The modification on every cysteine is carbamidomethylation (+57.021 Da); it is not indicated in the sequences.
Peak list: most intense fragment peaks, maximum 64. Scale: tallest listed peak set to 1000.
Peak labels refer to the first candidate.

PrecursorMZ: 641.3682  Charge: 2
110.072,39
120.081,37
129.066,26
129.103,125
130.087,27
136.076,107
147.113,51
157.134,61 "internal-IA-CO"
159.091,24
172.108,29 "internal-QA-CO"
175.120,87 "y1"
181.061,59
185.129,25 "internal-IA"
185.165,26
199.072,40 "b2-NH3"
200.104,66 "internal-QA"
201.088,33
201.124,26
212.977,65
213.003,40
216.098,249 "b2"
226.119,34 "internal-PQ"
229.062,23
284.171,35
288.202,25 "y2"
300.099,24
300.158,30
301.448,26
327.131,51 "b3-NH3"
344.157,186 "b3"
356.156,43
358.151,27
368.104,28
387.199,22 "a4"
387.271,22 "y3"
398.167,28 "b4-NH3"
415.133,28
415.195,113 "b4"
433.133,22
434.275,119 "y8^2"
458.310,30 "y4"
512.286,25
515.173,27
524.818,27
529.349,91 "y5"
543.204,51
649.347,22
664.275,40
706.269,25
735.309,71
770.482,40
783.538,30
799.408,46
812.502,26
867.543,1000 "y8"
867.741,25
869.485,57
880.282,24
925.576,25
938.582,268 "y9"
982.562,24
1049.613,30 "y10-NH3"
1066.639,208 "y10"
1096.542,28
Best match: SQQAPQIAAVIR - almost certain, 99%
Modified residues: none
Elemental formula: C55H96N18O17
Theoretical neutral mass: 1280.7201 Da
Intensity explained: 64%
Protein match: Myosin XVB isoform X1 (myo15b, A0AC58GYF1)
Location: 2531-2542
Precursor neutral mass: 1280.722 Da
Residues whose order the peaks leave open: S1-Q2, P5-I7

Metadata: Material from Danio rerio was analysed. For digestion, trypsin was used. Fragmentation: HCD; instrument: Q Exactive HF.